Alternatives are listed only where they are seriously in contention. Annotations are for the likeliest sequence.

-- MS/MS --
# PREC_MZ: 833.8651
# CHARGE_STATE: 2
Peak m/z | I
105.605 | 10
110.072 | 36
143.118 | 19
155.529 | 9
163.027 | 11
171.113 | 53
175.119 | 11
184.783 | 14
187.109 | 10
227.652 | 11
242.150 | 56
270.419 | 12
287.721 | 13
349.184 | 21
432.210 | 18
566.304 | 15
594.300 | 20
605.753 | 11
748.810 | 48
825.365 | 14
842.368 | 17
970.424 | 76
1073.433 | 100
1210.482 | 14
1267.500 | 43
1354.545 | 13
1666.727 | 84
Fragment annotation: 175.119 [y1 +R]; 349.184 [y3 +SS]; 842.368 [y8]; 970.424 [y10 +GA]; 1073.433 [y11 +C]; 1210.482 [y12 +H]; 605.753 [y12++]; 1267.500 [y13 +G]; 1354.545 [y14 +S]; 748.810 [y16++ +AA]; 171.113 [b2 +VA]; 242.150 [b3 +A]; 594.300 [b7]; 825.365 [b10 +CGA]; 143.118 [a2]; 566.304 [a7]; 1666.727 [parent]; 110.072 [immonium H]
Interpretation: VAAASGHCGAFSGSDSSR
Reliability: near certain
Could also be: n/a
Molecular formula: C66H103N23O26S
Theoretical neutral mass: 1665.7165 Da
Precursor error: -0.5 ppm
Explained intensity: 86%
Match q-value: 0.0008
Protein match: Constitutive coactivator of PPAR-gamma-like protein 1 (FAM120A, Q9NZB2)
Protein positions: 912-929

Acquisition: Species: Homo sapiens. Experimental condition: strain: MCF7; material: whole cell lysate; extract: affinity pull-down on immobilised UNC0965 (biotinylated UNC0638). The protein sample was treated with trypsin for digestion. The instrument used was Q Exactive. Where isotope peaks gave a fragment's charge, it was converted to its singly charged m/z.